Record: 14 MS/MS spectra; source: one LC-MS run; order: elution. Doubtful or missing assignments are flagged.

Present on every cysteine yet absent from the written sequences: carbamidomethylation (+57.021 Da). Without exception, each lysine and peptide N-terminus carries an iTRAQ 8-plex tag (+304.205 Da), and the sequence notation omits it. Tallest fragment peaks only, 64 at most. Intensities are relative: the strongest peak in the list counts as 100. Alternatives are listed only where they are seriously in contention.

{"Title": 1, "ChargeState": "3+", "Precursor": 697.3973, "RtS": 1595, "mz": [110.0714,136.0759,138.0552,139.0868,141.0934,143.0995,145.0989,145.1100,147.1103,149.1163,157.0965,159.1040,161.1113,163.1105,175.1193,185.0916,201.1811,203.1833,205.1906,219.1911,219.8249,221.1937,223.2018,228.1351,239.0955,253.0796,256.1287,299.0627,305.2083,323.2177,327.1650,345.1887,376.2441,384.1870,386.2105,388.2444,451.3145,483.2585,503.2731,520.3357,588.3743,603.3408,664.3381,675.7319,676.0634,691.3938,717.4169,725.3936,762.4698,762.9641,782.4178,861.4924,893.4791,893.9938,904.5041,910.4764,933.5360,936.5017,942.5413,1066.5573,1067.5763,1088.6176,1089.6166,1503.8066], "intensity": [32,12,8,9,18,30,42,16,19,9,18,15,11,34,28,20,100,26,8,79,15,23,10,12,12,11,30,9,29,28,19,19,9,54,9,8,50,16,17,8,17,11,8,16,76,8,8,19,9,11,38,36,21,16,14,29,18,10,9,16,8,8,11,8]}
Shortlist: {"M[+15.9949]DNIFKEHK": "probable, 90%"}
PTMs: oxidation on M1
Error: -2.7 ppm
Bonds covered: 4 of 8
Order taken from the database: M1-D2, N3-K6
Peak assignments: y1 451.3145, y2 588.3743, y3 717.4169, y7^2 762.4698, b2-CH4SO 503.2731, parent-CH4SO^3 676.0634, parent-H2O^3 691.3938, H immonium 110.0714

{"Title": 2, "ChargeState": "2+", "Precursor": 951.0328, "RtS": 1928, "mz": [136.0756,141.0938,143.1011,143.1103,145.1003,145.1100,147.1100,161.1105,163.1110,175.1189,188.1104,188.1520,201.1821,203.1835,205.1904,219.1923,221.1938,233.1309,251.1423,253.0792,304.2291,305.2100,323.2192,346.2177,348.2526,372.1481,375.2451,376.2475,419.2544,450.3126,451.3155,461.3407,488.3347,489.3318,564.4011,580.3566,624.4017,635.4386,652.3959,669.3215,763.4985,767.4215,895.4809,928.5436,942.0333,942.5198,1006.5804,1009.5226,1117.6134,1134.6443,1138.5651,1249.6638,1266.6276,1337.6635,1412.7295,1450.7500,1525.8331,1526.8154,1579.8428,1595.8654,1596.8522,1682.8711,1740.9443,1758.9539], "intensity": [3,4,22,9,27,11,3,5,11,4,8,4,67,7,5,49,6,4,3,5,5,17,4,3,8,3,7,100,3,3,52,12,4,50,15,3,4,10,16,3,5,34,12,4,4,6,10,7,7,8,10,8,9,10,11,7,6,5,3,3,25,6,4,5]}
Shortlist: {"AIYDQGGEQALK": "secure, 99%"}
PTMs: only the fixed ones
Error: -0.3 ppm
Bonds covered: 10 of 11
From protein: Heat shock protein 40 (C7M84_005222, A0A3G2YPU5)
Order taken from the database: none
Peak assignments: y1 451.3155, y2 564.4011, y3 635.4386, y4 763.4985, y7 1006.5804, y8 1134.6443, y9 1249.6638, y10 1412.7295, b1 376.2475, b2 489.3318, b3 652.3959, b4 767.4215, b5 895.4809, b7 1009.5226, b8 1138.5651, b9 1266.6276, b10 1337.6635, b11 1450.7500, y8-NH3 1117.6134, a1 348.2526, a2 461.3407, a3 624.4017, parent-H2O^2 942.0333, parent-NH3^2 942.5198, QGGE internal 372.1481, Y immonium 136.0756, cleaved tag 305.2100

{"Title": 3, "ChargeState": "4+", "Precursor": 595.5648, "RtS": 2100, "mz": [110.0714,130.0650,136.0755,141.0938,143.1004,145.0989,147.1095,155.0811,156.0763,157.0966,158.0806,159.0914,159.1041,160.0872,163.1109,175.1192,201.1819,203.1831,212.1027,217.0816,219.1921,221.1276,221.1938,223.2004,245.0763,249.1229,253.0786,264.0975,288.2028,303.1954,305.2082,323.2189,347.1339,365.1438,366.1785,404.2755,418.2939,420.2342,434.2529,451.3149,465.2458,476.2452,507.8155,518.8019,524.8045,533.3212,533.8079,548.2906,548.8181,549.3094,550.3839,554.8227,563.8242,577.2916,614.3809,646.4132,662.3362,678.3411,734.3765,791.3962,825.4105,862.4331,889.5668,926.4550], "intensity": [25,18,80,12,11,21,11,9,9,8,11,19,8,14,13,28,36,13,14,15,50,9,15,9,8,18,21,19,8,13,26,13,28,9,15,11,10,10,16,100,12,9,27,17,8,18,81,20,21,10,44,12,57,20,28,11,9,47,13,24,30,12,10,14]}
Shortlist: {"EGGWGATDEGTPGPNVVK": "probable, 90%"}
PTMs: only the fixed ones
Error: -1.1 ppm
Bonds covered: 8 of 17
From protein: Peptidase S1 and S6 chymotrypsin/Hap (C7M84_019260, A0A3R7QBX6)
Order taken from the database: T7-T11, P12-V16
Peak assignments: y1 451.3149, y2 550.3839, y7^2 507.8155, b1 434.2529, b3 548.2906, b4 734.3765, b5 791.3962, b6 862.4331, PGPN internal 366.1785, PGPNV internal 465.2458, W immonium 159.0914

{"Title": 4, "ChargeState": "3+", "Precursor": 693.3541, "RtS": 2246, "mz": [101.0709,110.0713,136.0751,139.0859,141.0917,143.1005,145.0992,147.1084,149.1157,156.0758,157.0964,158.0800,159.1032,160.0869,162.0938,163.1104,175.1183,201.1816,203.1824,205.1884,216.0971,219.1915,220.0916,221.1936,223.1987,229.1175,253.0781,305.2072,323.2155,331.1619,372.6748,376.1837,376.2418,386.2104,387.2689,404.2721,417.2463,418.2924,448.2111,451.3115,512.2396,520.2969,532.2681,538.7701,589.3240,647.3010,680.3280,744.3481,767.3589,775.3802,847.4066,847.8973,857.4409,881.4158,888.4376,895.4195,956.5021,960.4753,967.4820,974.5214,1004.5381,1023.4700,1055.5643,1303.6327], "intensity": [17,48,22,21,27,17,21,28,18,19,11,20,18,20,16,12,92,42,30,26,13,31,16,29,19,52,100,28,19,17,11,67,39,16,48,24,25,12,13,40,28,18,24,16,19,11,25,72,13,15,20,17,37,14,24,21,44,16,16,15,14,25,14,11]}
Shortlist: {"AGSCSQQVVIPDDLER": "secure, 99%"}
PTMs: only the fixed ones
Error: -0.6 ppm
Bonds covered: 13 of 15
From protein: Uncharacterized protein (C7M84_002122, A0A3R7N7C0)
Order taken from the database: G2-S3, L14-E15
Peak assignments: y1 175.1183, y3 417.2463, y4 532.2681, y5 647.3010, y6 744.3481, y6^2 372.6748, y7 857.4409, y8 956.5021, y9 1055.5643, b1 376.2418, b3 520.2969, b4 680.3280, b5 767.3589, b6 895.4195, b7 1023.4700, Q immonium 101.0709

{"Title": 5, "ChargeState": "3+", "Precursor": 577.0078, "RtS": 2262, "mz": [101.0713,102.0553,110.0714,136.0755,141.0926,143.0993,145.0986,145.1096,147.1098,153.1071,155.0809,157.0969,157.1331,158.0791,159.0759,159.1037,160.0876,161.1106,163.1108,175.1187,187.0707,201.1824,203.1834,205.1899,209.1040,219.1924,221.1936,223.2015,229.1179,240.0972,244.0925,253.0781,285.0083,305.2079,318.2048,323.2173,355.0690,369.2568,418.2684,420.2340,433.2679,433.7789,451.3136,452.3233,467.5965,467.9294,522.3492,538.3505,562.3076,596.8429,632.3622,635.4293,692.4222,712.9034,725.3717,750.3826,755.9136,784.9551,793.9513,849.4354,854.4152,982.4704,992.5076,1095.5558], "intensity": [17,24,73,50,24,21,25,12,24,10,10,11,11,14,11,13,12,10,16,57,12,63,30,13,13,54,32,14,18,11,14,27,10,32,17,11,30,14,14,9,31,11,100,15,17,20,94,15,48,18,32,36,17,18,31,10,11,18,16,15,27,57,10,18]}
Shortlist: {"KELEEVAFR": "probable, 90%"}
PTMs: only the fixed ones
Error: -0.9 ppm
Bonds covered: 4 of 8
From protein: Putative transport and Golgi organization protein 1 (C7M84_009288, A0A3R7QMM2)
Order taken from the database: E4-F8
Peak assignments: y1 175.1187, y6 750.3826, y8 992.5076, b1^2 369.2568, b2^2 433.7789, E immonium 102.0553
Further peaks fit a co-eluting peptide: QEYEQLIAK/3 at m/z 577.33, with b3 725.3717, b4 854.4152, b5 982.4704, b6 1095.5558

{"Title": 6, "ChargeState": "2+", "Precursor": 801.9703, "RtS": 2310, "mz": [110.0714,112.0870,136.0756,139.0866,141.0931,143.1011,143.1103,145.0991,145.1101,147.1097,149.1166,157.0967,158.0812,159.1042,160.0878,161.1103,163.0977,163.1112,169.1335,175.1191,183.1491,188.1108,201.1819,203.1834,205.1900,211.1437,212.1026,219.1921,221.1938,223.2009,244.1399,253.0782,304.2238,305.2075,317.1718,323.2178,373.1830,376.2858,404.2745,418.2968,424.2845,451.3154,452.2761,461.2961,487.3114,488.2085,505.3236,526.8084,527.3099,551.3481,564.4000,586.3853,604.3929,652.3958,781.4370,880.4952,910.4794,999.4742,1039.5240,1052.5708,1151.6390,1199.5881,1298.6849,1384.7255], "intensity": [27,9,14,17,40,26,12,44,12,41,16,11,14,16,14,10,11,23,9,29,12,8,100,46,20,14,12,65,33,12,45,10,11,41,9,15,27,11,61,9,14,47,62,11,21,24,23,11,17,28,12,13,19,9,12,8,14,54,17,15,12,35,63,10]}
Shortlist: {"FVTEEELK": "probable, 90%"}
PTMs: only the fixed ones
Error: +8.4 ppm
Bonds covered: 7 of 7
From protein: Nucleolar protein 10 (C7M84_008489, A0A423T9M2)
Order taken from the database: none
Peak assignments: y1 451.3154, y2 564.4000, y6 1052.5708, y7 1151.6390, b1 452.2761, b2 551.3481, b3 652.3958, b4 781.4370, b5 910.4794, b6 1039.5240, a1 424.2845

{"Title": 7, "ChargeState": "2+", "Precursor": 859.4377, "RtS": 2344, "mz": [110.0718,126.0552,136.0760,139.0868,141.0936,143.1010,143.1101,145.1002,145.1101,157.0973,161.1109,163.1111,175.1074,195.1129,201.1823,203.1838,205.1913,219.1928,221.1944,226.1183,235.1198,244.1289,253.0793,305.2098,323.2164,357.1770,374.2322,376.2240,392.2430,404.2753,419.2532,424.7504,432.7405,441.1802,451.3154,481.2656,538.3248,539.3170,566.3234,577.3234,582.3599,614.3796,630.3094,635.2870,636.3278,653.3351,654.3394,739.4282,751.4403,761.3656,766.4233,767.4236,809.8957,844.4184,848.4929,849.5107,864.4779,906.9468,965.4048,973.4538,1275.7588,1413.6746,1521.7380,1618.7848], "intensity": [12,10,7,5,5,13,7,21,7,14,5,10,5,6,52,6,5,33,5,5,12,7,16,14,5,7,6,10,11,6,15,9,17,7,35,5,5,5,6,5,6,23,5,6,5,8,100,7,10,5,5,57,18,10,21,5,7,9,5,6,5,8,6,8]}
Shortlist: {"NFYDEYMK": "probable, 90%"}
PTMs: only the fixed ones
Error: -2.0 ppm
Bonds covered: 6 of 7
From protein: Dolichyl-diphosphooligosaccharide--protein glycosyltransferase subunit DAD1 (C7M84_006541, A0A3R7P460)
Order taken from the database: Y3-D4
Peak assignments: y1 451.3154, y2 582.3599, b1 419.2532, b2 566.3234, b4 844.4184, b5 973.4538, a2 538.3248, Y immonium 136.0760, cleaved tag 305.2098

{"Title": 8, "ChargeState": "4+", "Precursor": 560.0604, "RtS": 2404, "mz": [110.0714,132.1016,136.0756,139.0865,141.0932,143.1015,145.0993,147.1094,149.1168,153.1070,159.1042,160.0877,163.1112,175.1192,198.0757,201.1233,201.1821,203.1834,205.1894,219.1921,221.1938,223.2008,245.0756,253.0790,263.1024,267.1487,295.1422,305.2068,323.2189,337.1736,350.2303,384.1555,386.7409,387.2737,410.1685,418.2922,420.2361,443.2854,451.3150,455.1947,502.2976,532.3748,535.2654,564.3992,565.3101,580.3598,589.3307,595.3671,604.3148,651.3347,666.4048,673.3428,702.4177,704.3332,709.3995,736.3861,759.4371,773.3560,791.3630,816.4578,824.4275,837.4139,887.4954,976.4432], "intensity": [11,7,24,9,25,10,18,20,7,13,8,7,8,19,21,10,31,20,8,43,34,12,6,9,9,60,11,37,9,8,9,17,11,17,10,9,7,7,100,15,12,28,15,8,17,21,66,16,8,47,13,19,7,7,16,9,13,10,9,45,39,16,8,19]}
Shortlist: {"DDIRLPDGDLGSDIK": "secure, 99%"}
PTMs: only the fixed ones
Error: -1.6 ppm
Bonds covered: 7 of 14
From protein: Eukaryotic translation initiation factor 5A (C7M84_016357, M9WSX9)
Order taken from the database: I3-D7, G8-D9, L10-G11, S12-D13
Peak assignments: y1 451.3150, y2 564.3992, b1 420.2361, b2 535.2654, b7^2 565.3101, b9^2 651.3347, b11^2 736.3861, b13^2 837.4139

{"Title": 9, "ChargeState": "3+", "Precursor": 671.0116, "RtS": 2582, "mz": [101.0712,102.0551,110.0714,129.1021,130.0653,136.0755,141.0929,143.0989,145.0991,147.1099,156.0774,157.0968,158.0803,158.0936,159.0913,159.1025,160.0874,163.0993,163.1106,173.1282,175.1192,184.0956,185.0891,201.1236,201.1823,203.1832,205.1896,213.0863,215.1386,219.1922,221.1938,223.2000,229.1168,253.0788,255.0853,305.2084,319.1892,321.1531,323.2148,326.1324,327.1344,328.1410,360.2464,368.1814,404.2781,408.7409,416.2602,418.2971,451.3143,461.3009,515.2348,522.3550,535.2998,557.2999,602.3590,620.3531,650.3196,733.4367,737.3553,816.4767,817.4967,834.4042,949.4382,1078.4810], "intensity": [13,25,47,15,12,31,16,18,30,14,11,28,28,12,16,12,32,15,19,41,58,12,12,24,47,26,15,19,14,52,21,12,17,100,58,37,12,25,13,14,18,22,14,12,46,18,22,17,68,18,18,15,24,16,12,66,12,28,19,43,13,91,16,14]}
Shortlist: {"VTDITVEDPSDNFVR": "secure, 99%"}
PTMs: only the fixed ones
Error: -4.1 ppm
Bonds covered: 10 of 14
From protein: Histone acetyltransferase type B catalytic subunit (C7M84_009591, A0A3R7Q9K3)
Order taken from the database: T2-D3, T5-V6, N12-V14
Peak assignments: y1 175.1192, y4 535.2998, y5 650.3196, y6 737.3553, y7 834.4042, y8 949.4382, y9 1078.4810, b1 404.2781, b3 620.3531, b4 733.4367, y1-NH3 158.0936, b5-H2O 816.4767, E immonium 102.0551

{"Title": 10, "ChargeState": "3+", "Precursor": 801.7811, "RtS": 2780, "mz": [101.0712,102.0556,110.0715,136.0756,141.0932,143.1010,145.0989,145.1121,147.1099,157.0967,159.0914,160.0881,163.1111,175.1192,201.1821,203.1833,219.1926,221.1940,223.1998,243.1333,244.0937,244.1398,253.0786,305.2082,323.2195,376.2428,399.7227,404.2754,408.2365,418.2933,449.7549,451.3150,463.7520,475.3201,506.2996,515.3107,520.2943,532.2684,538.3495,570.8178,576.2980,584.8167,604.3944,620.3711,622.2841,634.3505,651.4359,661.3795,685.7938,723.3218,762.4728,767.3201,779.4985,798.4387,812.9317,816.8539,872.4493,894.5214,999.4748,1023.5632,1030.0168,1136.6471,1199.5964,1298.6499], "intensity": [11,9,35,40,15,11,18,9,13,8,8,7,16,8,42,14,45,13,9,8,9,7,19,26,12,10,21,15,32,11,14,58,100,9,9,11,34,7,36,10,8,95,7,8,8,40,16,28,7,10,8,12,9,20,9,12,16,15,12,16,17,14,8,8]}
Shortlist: {"AVADHQIEVLEDQLSK": "secure, 99%"}
PTMs: only the fixed ones
Error: -2.2 ppm
Bonds covered: 14 of 15
From protein: Putative GRIP and coiled-coil domain-containing protein 2 (C7M84_011958, A0A423SZY4)
Order taken from the database: A3-D4
Peak assignments: y1 451.3150, y2 538.3495, y3 651.4359, y4 779.4985, y5 894.5214, y6 1023.5632, y7 1136.6471, b1 376.2428, b2 475.3201, b4 661.3795, b5 798.4387, b5^2 399.7227, b6^2 463.7520, b7^2 520.2943, b8^2 584.8167, b9^2 634.3505, b12^2 812.9317, y4-NH3 762.4728, b8-NH3^2 576.2980, IE internal 243.1333, DQ internal 244.0937, Q immonium 101.0712, E immonium 102.0556, H immonium 110.0715

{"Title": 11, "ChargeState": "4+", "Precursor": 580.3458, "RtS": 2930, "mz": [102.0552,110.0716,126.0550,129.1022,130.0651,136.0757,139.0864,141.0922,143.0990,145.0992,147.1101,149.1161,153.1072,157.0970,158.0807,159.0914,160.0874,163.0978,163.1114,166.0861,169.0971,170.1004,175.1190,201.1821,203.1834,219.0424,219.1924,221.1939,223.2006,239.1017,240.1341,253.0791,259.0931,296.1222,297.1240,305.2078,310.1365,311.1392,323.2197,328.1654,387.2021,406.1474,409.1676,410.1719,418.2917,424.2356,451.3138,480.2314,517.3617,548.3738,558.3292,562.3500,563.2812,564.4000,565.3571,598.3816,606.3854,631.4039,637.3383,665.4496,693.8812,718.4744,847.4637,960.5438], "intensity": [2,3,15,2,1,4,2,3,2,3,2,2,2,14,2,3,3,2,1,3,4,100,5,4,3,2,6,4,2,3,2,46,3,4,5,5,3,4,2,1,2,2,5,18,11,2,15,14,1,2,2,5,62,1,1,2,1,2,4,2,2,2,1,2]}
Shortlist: {"EYLHLPSEIVPATLK": "probable, 90%"}
PTMs: only the fixed ones
Error: +1.5 ppm
Bonds covered: 7 of 14
From protein: S10e ribosomal protein (C7M84_000356, A0A423TWT2)
Order taken from the database: E1-H4, P6-E8, V10-A12
Peak assignments: y1 451.3138, y2 564.4000, y3 665.4496, b4 847.4637, b4^2 424.2356, b5 960.5438, b8^2 637.3383, b9^2 693.8812, y4-H2O 718.4744, E immonium 102.0552, H immonium 110.0716, Y immonium 136.0757

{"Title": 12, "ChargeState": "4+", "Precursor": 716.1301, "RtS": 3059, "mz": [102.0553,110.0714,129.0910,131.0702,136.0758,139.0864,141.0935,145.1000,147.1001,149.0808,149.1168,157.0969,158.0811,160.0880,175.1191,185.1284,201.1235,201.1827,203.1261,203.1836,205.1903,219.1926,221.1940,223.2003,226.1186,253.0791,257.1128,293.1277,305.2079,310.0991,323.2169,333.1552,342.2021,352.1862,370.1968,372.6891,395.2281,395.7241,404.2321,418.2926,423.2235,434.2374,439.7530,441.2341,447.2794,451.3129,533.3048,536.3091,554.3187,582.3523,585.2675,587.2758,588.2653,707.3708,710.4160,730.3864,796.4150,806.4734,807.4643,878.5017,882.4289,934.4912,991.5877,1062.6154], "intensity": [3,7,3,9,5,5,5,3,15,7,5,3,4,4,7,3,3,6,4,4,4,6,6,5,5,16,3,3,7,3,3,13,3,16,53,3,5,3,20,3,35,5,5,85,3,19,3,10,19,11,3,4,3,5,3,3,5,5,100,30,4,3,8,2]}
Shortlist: {"TIEQLEKDDGELSDFVSTAR": "uncertain, 60%", "none of these": "uncertain, 40%"}
Peak assignments: y1 175.1191, y4 434.2374, y5 533.3048, y8 882.4289, E immonium 102.0553

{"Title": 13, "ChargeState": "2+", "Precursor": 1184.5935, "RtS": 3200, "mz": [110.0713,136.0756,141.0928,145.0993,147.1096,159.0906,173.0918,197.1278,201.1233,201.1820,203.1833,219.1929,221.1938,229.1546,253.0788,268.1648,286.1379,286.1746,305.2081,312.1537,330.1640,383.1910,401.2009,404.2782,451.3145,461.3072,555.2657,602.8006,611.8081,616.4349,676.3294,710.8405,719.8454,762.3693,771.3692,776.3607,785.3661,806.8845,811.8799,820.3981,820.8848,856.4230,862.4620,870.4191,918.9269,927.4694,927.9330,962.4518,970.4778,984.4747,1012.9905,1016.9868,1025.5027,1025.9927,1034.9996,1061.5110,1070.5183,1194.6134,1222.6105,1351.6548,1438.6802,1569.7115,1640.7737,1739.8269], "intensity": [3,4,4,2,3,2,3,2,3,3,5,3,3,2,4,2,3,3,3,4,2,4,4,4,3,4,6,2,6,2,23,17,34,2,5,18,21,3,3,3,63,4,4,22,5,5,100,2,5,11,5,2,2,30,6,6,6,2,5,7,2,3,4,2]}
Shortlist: {"RGTNECSIESMAVDITAIP": "secure, 99%"}
PTMs: only the fixed ones
Error: +0.3 ppm
Bonds covered: 12 of 18
From protein: Dipeptidyl peptidase 1 (C7M84_019188, A0A423SFG7)
Order taken from the database: G2-E5, C6-I8, I18-P19
Peak assignments: y2 229.1546, b1 461.3072, b5 862.4620, b8 1222.6105, b9 1351.6548, b9^2 676.3294, b10 1438.6802, b10^2 719.8454, b11 1569.7115, b11^2 785.3661, b12 1640.7737, b12^2 820.8848, b13 1739.8269, b13^2 870.4191, b14^2 927.9330, b15^2 984.4747, b16^2 1034.9996, b17^2 1070.5183, b10-H2O^2 710.8405, b11-H2O^2 776.3607, b12-H2O^2 811.8799, b14-H2O^2 918.9269, b16-H2O^2 1025.9927, b17-H2O^2 1061.5110, a8 1194.6134, TA internal 173.0918, SI internal 201.1233, ITA-H2O internal 268.1648, AVD internal 286.1379, ITA internal 286.1746, SIE-H2O internal 312.1537, SIE internal 330.1640, DITA internal 401.2009

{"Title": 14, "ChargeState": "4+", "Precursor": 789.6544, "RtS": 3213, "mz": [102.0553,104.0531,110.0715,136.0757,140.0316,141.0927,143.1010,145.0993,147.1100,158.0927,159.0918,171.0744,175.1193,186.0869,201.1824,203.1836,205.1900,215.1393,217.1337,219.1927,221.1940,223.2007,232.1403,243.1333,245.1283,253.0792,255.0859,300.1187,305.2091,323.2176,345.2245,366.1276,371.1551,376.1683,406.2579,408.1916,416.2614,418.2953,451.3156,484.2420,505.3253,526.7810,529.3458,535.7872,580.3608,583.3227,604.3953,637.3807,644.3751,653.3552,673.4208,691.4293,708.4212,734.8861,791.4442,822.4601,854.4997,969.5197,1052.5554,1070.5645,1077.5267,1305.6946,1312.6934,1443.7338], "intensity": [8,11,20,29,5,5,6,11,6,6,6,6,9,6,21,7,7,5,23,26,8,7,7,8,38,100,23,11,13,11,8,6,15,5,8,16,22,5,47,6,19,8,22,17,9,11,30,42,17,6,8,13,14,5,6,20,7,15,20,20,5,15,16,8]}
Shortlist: {"TVVSYDTLEMPFYPSDAINAGEK": "secure, 99%"}
PTMs: only the fixed ones
Error: -3.5 ppm
Bonds covered: 16 of 22
Order taken from the database: L8-E9, P11-F12, P14-I18
Peak assignments: y1 451.3156, y2 580.3608, y3 637.3807, y4 708.4212, y5 822.4601, y10 1305.6946, y10^2 653.3552, y11^2 734.8861, b1 406.2579, b2 505.3253, b3 604.3953, b4 691.4293, b5 854.4997, b6 969.5197, b7 1070.5645, b9 1312.6934, b10 1443.7338, b4-H2O 673.4208, b7-H2O 1052.5554, PSD internal 300.1187, SYD internal 366.1276, PSDA internal 371.1551, MPF internal 376.1683, PFY internal 408.1916, PSDAI internal 484.2420, E immonium 102.0553, M immonium 104.0531, Y immonium 136.0757

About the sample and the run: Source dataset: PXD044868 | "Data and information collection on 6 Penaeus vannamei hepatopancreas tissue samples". Sampled organism(s): Penaeus vannamei. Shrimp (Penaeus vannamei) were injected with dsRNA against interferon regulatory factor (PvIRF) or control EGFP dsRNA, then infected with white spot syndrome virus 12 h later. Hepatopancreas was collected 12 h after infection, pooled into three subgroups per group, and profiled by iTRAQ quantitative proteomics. The digestion used trypsin. The measurements were made on Q Exactive HF.